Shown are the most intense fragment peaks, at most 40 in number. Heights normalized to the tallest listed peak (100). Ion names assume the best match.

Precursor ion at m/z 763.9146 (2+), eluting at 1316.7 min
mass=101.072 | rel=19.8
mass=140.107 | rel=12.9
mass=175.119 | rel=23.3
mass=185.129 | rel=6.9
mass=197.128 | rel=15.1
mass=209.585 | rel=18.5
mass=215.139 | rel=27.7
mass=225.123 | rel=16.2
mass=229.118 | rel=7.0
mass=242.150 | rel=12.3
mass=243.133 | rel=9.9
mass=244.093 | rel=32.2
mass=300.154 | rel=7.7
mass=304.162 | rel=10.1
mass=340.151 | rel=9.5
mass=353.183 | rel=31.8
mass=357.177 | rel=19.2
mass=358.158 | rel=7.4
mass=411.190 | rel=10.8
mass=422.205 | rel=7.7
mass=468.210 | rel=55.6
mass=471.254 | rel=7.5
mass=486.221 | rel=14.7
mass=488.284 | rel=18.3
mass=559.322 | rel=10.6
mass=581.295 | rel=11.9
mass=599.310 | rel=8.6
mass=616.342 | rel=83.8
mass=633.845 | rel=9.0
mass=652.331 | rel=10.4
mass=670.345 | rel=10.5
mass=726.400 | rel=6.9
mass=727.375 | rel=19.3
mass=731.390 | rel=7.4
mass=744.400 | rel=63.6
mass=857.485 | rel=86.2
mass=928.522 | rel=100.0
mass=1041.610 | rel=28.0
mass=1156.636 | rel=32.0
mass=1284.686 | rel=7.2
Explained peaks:
175.119,y1
304.162,y2
488.284,y3
559.322,y4
616.342,y5
744.400,y6
857.485,y7
928.522,y8
1041.610,y9
1156.636,y10
1284.686,y11
243.133,b2
486.221,b4
599.310,b5
670.345,b6
471.254,y3-NH3
726.400,y6-H2O
727.375,y6-NH3
633.845,y11-H2O²⁺
225.123,b2-H2O
353.183,b3-H2O
468.210,b4-H2O
581.295,b5-H2O
652.331,b6-H2O
215.139,a2
185.129,internal-LA
229.118,internal-DL
242.150,internal-LQ
244.093,internal-QD
300.154,internal-DLA
357.177,internal-LQD
101.072,Q immonium
Suggested sequence: ELQDLALQGAK[Propionyl]ER (confidence 90%)
Molecular formula: C65H111N19O23
Mass error: +3.0 ppm
Cleavages seen: 11 of 12
Neutral mass: 1525.815 Da
Order not shown by the fragments: E1-L2

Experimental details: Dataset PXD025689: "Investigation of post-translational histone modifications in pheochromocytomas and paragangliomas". Organism: Homo sapiens. Experimental condition: extract: histone enrichment, propionylation and phenyl isocyanate derivatisation. The digestion used trypsin. What were the spectra measured on? Q Exactive HF.